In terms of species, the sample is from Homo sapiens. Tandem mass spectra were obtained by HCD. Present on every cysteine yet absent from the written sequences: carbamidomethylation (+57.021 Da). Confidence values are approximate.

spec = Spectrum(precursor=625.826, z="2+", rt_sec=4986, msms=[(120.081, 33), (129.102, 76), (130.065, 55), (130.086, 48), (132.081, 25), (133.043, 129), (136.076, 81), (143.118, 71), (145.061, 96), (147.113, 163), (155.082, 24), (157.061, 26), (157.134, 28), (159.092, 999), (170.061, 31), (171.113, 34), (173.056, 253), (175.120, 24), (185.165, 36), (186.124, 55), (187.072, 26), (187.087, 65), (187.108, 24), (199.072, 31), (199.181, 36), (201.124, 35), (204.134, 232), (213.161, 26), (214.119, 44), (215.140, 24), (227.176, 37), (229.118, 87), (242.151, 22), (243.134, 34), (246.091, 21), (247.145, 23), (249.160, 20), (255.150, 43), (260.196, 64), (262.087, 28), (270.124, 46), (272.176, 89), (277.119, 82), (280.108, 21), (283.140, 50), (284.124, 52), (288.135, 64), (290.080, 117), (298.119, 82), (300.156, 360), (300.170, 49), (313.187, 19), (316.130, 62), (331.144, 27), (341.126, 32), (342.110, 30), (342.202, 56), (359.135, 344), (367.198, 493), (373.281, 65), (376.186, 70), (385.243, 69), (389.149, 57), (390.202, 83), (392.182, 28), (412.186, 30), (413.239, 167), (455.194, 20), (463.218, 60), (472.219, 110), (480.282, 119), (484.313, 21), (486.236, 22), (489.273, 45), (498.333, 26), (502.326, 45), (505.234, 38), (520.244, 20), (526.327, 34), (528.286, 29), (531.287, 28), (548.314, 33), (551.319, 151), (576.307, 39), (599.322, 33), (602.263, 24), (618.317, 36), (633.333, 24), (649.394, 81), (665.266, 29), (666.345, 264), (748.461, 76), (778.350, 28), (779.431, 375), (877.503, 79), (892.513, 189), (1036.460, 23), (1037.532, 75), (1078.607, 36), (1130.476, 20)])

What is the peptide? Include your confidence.
  (+43.01)-EWLLDALYGK - 0.99

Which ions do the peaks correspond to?
129.102	y1-H2O
130.086	y1-NH3
136.076	Imm-Y
145.061	a1
147.113	y1
159.092	Imm-W
173.056	b1
186.124	y2-H2O
187.072	int DA
187.108	y2-NH3
199.181	int LL-CO
201.124	int LD-CO
204.134	y2
227.176	int LL
229.118	int LD
272.176	int WL-CO
300.156	int LDA
300.170	int WL
331.144	a2
341.126	b2-H2O
342.202	int LLD
359.135	b2
367.198	y3
413.239	int LLDA
463.218	int DALY
472.219	b3
480.282	y4
528.286	int WLLD
531.287	y9-NH3^2
551.319	y5
666.345	y6
779.431	y7
892.513	y8

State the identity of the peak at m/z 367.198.
The signal at m/z 367.198 is annotated y3: the last 3 residues (YGK), charge 1+.

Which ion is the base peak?
m/z 159.092, ion Imm-W, the immonium ion of tryptophan.

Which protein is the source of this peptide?
Apoptosis-associated speck-like protein containing a CARD (PYCARD, Q9ULZ3), residues 130 to 139.